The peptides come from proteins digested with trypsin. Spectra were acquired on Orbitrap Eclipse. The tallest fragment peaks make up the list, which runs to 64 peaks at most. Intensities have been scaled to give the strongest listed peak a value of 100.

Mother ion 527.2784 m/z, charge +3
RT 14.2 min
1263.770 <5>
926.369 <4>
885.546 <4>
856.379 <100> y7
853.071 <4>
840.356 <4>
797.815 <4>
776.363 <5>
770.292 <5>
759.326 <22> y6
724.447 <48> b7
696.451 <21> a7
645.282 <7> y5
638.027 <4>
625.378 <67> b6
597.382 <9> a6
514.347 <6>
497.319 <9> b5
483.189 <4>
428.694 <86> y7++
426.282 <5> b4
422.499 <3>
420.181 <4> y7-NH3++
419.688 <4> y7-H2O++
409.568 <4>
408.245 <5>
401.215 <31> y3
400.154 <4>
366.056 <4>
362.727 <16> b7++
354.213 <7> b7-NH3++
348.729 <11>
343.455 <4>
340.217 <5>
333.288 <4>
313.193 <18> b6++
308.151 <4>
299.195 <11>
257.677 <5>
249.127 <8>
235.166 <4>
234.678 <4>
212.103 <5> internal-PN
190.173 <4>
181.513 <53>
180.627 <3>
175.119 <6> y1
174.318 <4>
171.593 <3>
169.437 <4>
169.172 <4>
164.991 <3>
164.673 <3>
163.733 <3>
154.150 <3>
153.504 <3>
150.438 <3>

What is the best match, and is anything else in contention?
GRLVAQVPNEDPER
Estimated probability: 0.99
Alternative assignments: n/a

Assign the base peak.
The ion y7 gives the peak at m/z 856.379; it corresponds to the last 7 residues (PNEDPER), charge 1+.

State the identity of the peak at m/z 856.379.
The peak at m/z 856.379 belongs to y7, i.e. the last 7 residues (PNEDPER), charge 1+.

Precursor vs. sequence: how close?
Referenced to the computed m/z of 527.2777, the error is +1.2 ppm.

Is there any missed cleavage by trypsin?
The chain stayed uncut after R2, which makes 1.